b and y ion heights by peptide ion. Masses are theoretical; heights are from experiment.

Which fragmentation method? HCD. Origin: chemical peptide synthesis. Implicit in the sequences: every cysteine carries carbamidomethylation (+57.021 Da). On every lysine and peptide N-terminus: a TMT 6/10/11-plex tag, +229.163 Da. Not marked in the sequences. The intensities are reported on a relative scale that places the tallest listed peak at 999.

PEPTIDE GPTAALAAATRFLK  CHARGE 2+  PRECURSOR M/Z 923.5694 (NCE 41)
287.192|549 b1
376.276|999 y1
485.292|280 b3
489.360|160 y2
556.329|519 b4
605.859|170 b11^2
627.366|539 b5
636.428|220 y3
679.393|80 b12^2
740.450|260 b6
780.477|140 y13^2
811.488|190 b7
882.525|200 b8
1035.651|120 y7
1106.688|160 y8
1219.772|150 y9
1290.810|110 y10
1361.847|90 y11
1559.947|90 y13

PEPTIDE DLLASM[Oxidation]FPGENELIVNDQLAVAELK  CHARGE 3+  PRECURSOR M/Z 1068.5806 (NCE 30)
345.197|73 b1
376.276|683 y1
458.281|73 b2
489.360|439 y2
571.365|195 b3
618.402|439 y3
642.402|292 b4
689.440|902 y4
729.434|97 b5
788.508|512 y5
859.545|609 y6
876.470|292 b6
972.629|195 y7
1023.538|999 b7
1100.688|122 y8
1177.612|49 b9
1215.715|122 y9
1306.655|122 b10
1329.758|292 y10
1420.698|49 b11
1428.826|219 y11
1541.910|49 y12
1549.741|49 b12
1662.825|97 b13
1775.909|97 b14
1874.977|73 b15

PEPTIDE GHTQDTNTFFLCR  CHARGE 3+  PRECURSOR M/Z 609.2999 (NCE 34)
175.119|250 y1
212.629|140 b2^2
263.153|190 b3^2
287.192|110 b1
327.182|300 b4^2
335.150|200 y2
384.696|999 b5^2
424.251|829 b2
435.219|310 b6^2
448.234|430 y3
492.241|320 b7^2
525.298|340 b3
542.765|200 b8^2
595.302|949 y4
653.357|160 b4
742.370|959 y5
768.384|260 b5
843.418|559 y6
869.431|80 b6
957.461|420 y7
983.474|90 b7
1058.509|190 y8
1173.536|240 y9

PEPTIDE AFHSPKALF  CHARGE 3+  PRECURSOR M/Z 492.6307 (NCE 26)
166.086|109 y1
279.170|281 y2
293.171|702 b3^2
301.207|47 b1
336.687|999 b4^2
402.763|234 y5^2
446.279|125 y6^2
448.276|328 b2
563.842|109 b6^2
585.335|578 b3
599.361|203 b7^2
655.903|62 b8^2
672.367|343 b4
707.465|109 y4
804.518|937 y5
891.550|187 y6

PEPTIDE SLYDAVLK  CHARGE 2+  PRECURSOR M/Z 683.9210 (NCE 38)
317.202|350 b1
376.276|999 y1
430.286|270 b2
489.360|559 y2
588.428|110 y3
593.350|110 b3
659.465|440 y4
708.377|579 b4
774.492|150 y5
779.414|280 b5
878.482|509 b6
937.556|110 y6
991.566|200 b7
1050.640|60 y7

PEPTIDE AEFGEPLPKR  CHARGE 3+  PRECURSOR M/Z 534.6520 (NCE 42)
175.119|340 y1
301.207|200 b1
315.218|180 y3^2
371.760|30 y4^2
420.287|999 y5^2
430.250|450 b2
484.808|20 y6^2
513.319|50 y7^2
577.318|200 b3
586.853|150 y8^2
629.430|160 y3
634.340|450 b4
651.374|110 y9^2
714.419|100 b9^2
742.514|30 y4
763.382|829 b5
839.566|150 y5
860.435|60 b6
973.519|50 b7
1025.630|50 y7
1172.699|30 y8

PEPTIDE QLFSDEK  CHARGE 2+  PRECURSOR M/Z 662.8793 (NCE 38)
358.229|999 b1
376.276|390 y1
471.313|490 b2
505.318|749 y2
618.381|260 b3
620.345|160 y3
705.413|110 b4
707.377|340 y4
820.440|440 b5
854.446|350 y5
949.483|120 b6
967.530|360 y6

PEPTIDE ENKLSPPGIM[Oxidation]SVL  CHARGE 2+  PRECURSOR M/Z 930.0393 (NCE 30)
231.170|50 y2
359.213|80 b1
564.345|120 b6^2
641.382|350 b8^2
697.924|779 b9^2
732.396|140 y7
771.442|480 b10^2
814.958|649 b11^2
829.449|649 y8
864.492|450 b12^2
943.598|340 b4
1030.630|999 b5
1394.841|130 b9

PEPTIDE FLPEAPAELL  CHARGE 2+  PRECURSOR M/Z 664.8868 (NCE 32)
132.102|50 y1
245.186|160 y2
374.229|10 y3
377.239|70 b1
490.323|290 b2
542.318|90 y5
716.418|300 b4
787.455|999 b5
955.545|100 b7
1084.588|280 b8